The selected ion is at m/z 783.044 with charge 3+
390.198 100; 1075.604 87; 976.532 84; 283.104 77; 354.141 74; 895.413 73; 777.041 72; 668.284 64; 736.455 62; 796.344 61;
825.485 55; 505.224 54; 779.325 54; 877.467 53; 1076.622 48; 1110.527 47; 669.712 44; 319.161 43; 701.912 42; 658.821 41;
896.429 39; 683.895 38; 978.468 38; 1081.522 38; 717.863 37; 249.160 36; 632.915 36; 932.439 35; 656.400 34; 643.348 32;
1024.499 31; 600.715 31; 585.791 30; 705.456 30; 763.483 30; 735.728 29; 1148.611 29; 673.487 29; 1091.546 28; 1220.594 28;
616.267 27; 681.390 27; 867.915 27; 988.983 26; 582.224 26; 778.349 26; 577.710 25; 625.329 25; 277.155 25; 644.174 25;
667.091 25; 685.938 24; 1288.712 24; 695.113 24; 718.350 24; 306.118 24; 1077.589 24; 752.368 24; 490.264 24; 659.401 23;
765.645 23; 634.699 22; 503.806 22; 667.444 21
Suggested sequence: QGNAVE(me)RPEIESQVQYDAGDK
Reliability: 70%
Measured neutral mass: 2346.110 Da
Identified fragments:
283.104	b3-17
319.161	y3
354.141	b4-17
390.198	y4
505.224	y5
668.284	y6
718.350	b13-17(2+)
752.368	b7-17
777.041	precursor-18(3+)
779.325	y7-17
796.344	y7
867.915	y15(2+)
895.413	y8
978.468	b9-17
988.983	y17(2+)
1024.499	y18(2+)
1081.522	y19(2+)
1091.546	b10-17
1220.594	b11-17

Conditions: Enzymatic digestion was performed using trypsin. Recorded with HCD fragmentation (instrument: Q Exactive HF).